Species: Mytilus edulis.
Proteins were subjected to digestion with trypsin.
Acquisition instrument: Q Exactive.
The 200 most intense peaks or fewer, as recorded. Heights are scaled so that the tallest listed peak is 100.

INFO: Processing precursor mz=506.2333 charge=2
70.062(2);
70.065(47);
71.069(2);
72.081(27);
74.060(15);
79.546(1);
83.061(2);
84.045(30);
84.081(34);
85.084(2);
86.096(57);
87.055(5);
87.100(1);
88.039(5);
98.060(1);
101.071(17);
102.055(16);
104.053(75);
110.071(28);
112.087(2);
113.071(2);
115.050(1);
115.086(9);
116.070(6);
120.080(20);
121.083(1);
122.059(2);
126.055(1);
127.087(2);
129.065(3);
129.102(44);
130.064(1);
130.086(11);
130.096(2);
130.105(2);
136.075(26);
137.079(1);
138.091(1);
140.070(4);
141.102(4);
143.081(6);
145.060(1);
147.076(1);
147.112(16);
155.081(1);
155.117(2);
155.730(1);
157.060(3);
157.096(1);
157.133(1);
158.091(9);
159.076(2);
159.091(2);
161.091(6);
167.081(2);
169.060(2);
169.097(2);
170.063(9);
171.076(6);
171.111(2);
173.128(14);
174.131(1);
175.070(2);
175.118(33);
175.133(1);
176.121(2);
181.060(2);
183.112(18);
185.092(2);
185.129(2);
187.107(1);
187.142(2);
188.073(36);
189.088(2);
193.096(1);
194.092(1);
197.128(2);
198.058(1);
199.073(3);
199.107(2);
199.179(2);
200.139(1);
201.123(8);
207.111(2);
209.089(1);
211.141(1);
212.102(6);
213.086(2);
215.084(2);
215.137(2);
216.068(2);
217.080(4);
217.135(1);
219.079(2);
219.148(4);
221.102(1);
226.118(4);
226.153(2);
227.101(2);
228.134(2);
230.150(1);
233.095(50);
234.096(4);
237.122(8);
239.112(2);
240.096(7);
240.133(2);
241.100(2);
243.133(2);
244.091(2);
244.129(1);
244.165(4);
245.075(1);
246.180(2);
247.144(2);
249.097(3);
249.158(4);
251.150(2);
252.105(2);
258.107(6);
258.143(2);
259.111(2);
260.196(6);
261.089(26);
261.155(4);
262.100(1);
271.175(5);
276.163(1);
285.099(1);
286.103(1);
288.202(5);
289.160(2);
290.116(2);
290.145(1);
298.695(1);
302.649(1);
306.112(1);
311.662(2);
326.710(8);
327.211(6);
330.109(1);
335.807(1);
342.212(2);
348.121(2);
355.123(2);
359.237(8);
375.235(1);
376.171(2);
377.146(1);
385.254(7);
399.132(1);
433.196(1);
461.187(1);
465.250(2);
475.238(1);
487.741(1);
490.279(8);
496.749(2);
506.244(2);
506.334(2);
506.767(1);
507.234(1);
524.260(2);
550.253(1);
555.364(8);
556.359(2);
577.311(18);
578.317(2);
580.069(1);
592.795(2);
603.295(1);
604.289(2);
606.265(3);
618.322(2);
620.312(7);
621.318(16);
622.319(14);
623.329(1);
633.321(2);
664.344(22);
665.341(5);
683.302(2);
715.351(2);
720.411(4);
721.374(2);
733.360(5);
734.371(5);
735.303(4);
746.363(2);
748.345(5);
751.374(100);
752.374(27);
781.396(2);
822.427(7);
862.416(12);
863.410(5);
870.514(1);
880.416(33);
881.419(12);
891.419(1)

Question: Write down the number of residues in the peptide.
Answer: It contains 9 residues.

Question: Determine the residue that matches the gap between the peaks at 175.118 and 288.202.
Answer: The match is leucine or isoleucine (L/I): gap 113.084, residue mass 113.084.

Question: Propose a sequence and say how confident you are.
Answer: MESSSMALR
Confidence: 0.99

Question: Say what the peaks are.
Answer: immonium E-H2O = 84.045, immonium L/I = 86.096, immonium L/I 13C = 87.100, immonium E = 102.055, immonium M = 104.053, immonium R-NH3 = 112.087, internal-SS-CO = 147.076, internal-SS-H2O = 157.060, internal-AL-CO = 157.133, y_1-NH3 = 158.091, internal-SS = 175.070, y_1 = 175.118, y_1 13C = 176.121, internal-AL = 185.129, internal-ES-CO = 189.088, internal-ES-H2O = 199.073, internal-ES = 217.080, internal-SM = 219.079, a_2 = 233.095, a_2 13C = 234.096, b_2 = 261.089, y_2-NH3 = 271.175, y_2 = 288.202, y_5++ = 289.160, internal-SMA = 290.116, internal-SSM = 306.112, b_3-H2O = 330.109, y_3-NH3 = 342.212, b_3 = 348.121, y_3 = 359.237, internal-SSMA = 377.146, y_4 = 490.279, y_5 = 577.311, y_5 13C = 578.317, y_6 = 664.344, y_6 13C = 665.341, y_7-H2O = 733.360, y_7 = 751.374, y_7 13C = 752.374, y_8 = 880.416, y_8 13C = 881.419

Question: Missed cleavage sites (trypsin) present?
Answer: No site was missed.

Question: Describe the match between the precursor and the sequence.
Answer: Expected m/z 506.2335; deviation -0.4 ppm.